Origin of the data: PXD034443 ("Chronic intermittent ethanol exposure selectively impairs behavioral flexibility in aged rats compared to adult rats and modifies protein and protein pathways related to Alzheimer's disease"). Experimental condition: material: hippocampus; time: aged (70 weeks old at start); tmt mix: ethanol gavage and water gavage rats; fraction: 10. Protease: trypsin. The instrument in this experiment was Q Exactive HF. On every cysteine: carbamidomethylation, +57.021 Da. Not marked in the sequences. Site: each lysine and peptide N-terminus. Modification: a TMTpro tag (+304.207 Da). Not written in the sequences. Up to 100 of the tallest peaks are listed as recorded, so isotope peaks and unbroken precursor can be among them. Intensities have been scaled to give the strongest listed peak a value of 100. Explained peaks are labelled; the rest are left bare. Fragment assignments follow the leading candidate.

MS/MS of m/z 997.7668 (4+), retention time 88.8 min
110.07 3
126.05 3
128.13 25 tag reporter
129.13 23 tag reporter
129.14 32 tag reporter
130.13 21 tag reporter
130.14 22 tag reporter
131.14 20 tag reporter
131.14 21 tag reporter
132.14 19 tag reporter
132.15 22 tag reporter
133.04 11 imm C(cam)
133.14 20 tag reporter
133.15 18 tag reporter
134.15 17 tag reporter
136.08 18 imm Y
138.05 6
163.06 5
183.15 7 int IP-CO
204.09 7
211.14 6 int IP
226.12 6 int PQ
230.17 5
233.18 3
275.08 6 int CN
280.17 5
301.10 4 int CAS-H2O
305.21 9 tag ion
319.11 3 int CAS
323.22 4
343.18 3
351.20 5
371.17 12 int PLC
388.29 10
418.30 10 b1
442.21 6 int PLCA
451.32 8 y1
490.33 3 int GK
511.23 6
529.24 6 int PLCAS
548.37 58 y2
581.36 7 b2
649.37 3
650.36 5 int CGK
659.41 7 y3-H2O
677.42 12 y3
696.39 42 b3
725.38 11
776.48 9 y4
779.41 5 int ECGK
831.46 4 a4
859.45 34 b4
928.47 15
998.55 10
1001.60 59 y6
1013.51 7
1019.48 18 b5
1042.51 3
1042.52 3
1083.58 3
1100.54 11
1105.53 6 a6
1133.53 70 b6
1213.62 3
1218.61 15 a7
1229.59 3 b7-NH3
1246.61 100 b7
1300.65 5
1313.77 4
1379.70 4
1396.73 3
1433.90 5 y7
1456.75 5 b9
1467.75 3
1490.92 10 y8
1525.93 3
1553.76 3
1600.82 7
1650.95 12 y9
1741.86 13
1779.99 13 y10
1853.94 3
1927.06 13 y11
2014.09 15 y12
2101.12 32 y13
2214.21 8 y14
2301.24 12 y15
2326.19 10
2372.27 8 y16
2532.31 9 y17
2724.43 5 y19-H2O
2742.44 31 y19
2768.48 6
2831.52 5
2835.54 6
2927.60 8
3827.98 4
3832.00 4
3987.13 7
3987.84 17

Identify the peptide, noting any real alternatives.
  LYDYCNIPLCASLSSFECGKPQVEPK | almost certain, 99%

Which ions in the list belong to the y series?
y1, y2, y3, y4, y6, y7, y8, y9, y10, y11, y12, y13, y14, y15, y16, y17 and y19.

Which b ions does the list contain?
b1, b2, b3, b4, b5, b6, b7 and b9.

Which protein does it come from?
Plasminogen (Plg, Q01177), residues 551 to 576.